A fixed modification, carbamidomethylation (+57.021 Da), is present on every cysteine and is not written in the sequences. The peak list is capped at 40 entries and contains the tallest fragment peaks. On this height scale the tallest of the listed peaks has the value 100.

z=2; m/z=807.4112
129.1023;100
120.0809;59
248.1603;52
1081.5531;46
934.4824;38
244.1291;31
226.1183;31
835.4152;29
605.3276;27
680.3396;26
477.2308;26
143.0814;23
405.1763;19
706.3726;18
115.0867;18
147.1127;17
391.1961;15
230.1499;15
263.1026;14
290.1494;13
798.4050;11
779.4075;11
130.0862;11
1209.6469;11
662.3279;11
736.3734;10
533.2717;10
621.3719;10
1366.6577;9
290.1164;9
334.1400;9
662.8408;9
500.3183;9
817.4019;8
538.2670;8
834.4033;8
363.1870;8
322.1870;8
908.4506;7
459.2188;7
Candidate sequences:
* AAFDKFVETKNDTK, 0.99
Molecular formula: C72H112N18O24
Intensity explained: 91%
Bond coverage: 12 of 13
Marked peaks: {"a2": 115.0867, "imm F": 120.0809, "y1-18": 129.1023, "y1-17": 130.0862, "b2": 143.0814, "y1": 147.1127, "y2-18": 230.1499, "internal DK": 244.1291, "y2": 248.1603, "internal FD": 263.1026, "b3": 290.1494, "internal AFD": 334.1400, "y3": 363.1870, "internal FDK": 391.1961, "b4": 405.1763, "y4-18": 459.2188, "y4": 477.2308, "b5": 533.2717, "internal FDKF": 538.2670, "y5": 605.3276, "b6-18": 662.3279, "y11^2+": 662.8408, "b6": 680.3396, "y6": 706.3726, "y12^2+": 736.3734, "b7": 779.4075, "p-18^2+": 798.4050, "y7-18": 817.4019, "y7": 835.4152, "b8": 908.4506, "y8": 934.4824, "y9": 1081.5531, "y10": 1209.6469, "b12": 1366.6577}

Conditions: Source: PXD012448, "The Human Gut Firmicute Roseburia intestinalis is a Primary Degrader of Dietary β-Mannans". Origin (species): Roseburia intestinalis L1-82. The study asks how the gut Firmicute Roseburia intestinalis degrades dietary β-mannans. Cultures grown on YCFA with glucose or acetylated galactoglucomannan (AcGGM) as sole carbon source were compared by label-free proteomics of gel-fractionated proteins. The sample: strain: L1-82; genome: PRJNA30005; medium: YCFA with 0.5% acetylated galactoglucomannan; time: mid-exponential phase. Digested with trypsin. Instrument: Q Exactive (fragmentation by HCD).